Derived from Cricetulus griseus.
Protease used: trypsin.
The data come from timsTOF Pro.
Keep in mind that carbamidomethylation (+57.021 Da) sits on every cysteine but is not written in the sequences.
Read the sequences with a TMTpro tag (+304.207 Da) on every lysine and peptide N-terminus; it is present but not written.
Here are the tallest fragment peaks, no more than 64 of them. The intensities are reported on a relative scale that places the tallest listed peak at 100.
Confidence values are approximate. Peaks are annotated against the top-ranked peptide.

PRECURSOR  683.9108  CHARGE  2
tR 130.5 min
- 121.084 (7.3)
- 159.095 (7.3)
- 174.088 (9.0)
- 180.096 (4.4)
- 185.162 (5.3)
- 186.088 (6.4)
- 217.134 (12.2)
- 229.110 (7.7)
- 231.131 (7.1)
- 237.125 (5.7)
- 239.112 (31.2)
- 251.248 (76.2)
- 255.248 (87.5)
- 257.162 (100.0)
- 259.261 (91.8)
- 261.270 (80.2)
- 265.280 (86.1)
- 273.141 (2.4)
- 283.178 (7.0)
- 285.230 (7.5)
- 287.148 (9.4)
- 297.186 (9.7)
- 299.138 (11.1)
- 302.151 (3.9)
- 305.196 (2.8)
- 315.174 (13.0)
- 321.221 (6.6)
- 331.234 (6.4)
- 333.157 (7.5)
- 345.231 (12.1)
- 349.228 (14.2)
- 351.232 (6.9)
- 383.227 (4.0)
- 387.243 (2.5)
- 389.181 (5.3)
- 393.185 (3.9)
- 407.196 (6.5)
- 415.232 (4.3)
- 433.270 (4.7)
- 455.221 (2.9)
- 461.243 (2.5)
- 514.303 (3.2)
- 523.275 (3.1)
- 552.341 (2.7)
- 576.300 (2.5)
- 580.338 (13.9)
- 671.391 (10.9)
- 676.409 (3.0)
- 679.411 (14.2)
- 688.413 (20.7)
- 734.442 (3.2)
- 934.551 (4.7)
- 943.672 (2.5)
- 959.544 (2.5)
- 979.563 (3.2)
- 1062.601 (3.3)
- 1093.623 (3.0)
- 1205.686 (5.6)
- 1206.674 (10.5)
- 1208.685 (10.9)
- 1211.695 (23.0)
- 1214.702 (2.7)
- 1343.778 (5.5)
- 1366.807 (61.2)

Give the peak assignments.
[(688.413, "y6"), (934.551, "y8 +FV"), (433.270, "b1 +Q"), (580.338, "b2 +F"), (679.411, "b3 +V"), (1093.623, "b7"), (257.162, "y2-NH3"), (671.391, "y6-NH3"), (552.341, "a2"), (1366.807, "precursor")]

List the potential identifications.
1. QFVPFGLVR | 95%

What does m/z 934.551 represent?
m/z 934.551: y8, the last 8 residues (FVPFGLVR), charge 1+.